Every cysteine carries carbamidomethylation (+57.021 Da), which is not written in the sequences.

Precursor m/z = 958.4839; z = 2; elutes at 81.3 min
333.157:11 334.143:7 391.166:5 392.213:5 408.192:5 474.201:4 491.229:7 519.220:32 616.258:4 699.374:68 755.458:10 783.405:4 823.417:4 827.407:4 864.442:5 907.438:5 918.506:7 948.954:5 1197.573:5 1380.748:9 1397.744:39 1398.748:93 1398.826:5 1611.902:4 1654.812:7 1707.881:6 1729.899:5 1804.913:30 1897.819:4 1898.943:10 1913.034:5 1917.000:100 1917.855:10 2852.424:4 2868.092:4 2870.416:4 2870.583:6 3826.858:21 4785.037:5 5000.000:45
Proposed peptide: EAFGNPPDAVNLWIGTSK (tentative, 60%)
Precursor neutral mass: 1914.953 Da
Labelled peaks: y4 (392.21), b5 (519.22), y13++ (699.37), y8 (918.51), y13 (1397.74)

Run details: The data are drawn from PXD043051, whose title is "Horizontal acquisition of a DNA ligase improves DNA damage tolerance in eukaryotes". Sample source (organism): Adineta vaga. Conditions of this sample: material: whole animal soluble protein extract. The protein sample was treated with trypsin for digestion. Recorded on timsTOF Pro.